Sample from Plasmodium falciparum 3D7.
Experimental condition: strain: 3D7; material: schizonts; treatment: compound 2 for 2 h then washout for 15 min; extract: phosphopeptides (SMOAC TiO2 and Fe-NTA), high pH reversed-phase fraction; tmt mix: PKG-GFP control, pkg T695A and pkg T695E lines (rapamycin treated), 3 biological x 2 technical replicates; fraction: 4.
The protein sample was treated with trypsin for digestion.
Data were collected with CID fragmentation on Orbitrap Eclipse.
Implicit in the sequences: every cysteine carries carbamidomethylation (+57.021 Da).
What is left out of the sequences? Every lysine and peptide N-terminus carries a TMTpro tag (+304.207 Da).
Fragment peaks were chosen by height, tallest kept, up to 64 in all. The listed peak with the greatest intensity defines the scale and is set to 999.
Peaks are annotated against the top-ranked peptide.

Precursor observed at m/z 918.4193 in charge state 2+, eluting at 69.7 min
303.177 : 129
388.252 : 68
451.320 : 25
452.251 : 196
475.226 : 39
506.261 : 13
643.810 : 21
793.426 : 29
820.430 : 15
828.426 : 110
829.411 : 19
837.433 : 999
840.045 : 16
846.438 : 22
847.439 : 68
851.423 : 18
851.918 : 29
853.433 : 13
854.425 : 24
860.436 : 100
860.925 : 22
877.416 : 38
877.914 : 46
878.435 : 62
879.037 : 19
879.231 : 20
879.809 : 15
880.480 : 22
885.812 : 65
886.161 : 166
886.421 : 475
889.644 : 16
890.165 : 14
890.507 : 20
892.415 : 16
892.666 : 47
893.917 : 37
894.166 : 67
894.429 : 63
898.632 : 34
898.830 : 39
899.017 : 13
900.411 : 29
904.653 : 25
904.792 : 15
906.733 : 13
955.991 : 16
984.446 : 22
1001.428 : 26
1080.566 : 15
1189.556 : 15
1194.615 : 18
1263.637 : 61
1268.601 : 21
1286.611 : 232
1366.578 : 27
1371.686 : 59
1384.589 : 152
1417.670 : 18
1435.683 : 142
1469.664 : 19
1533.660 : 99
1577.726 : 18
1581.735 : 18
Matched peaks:
y2	303.18
b1	452.25
y4	475.23
y12-H3PO4++	643.81
b4	793.43
parent-CH4SO++	886.42
b7	1080.57
y11-H3PO4	1189.56
b8	1194.62
b9-H3PO4	1263.64
y12-H3PO4	1286.61
y12-H2O	1366.58
y12	1384.59
b11-H3PO4	1435.68
b11-CH4SO	1469.66
b11	1533.66
Suggested sequence: M(ox)PPFSSLNS(ph)GDQR
Match probability: 98%
Mods: oxidation on M1 and phosphorylation on S9 | Theoretical neutral mass: 1834.8246 Da | Observed mass: 1834.824 Da